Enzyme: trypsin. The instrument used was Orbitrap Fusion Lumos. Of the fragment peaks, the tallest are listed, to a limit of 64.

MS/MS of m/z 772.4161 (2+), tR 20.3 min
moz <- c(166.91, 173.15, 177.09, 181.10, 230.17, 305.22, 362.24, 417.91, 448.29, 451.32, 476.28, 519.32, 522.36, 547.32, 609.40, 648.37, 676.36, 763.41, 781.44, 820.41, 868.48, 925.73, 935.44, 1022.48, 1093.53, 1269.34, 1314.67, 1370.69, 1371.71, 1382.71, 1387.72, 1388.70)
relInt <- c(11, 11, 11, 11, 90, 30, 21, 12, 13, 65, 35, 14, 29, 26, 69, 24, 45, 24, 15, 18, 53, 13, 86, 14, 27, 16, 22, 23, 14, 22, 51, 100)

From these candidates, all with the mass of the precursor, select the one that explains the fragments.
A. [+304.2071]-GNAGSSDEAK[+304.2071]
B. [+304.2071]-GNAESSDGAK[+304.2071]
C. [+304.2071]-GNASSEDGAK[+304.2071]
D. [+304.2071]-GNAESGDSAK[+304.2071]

D

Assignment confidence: 99%
Labelled peaks: cleaved tag 305.22 | b1 362.24 | a2 448.29 | y1 451.32 | b2 476.28 | a3 519.32 | y2 522.36 | b3 547.32 | y3 609.40 | a4 648.37 | b4 676.36 | parent-H2O++ 763.41 | y5 781.44 | b6 820.41 | y6 868.48 | b7 935.44 | b8 1022.48 | b9 1093.53